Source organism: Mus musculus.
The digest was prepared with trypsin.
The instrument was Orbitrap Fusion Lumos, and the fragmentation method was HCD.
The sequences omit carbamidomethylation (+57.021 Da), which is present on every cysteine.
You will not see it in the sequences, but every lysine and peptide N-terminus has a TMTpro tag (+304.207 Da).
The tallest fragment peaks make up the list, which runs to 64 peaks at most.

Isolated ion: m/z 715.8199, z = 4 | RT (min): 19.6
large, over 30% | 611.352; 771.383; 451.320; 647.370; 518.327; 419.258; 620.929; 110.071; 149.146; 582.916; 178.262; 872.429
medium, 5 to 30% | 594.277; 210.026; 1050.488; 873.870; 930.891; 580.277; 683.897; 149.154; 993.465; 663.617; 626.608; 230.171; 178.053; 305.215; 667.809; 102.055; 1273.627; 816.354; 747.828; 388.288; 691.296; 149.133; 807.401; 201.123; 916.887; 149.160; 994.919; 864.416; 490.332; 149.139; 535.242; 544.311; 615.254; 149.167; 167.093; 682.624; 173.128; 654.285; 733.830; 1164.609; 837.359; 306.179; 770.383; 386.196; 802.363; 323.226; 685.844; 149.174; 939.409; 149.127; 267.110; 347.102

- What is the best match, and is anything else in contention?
  NVECGEGHFCHDNQTCCK - confident

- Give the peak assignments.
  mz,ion
102.06,immonium E
110.07,immonium H
305.22,whole tag
306.18,y2++
347.10,internal-ECG
386.20,y3++
419.26,b1
451.32,y1
490.33,a2
518.33,b2
582.92,b12+++
594.28,b8++
611.35,y2
620.93,b13+++
647.37,b3
663.62,b14+++
667.81,b9++
747.83,b10++
771.38,y3
807.40,b4
816.35,b11++
837.36,y10++
864.42,b5
872.43,y4
873.87,b12++
930.89,b13++
993.47,b6
994.92,b14++
1050.49,b7

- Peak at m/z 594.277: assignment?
  m/z 594.277 represents b8++, namely the first 8 residues (NVECGEGH), charge 2+.

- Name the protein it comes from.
  Progranulin (Grn, P28798), residues 514 to 531.

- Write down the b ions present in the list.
  b1, b2, b3, b4, b5, b6, b7, b8, b9, b10, b11, b12, b13 and b14.

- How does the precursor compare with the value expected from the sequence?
  Calc. m/z 715.8183, error +2.2 ppm.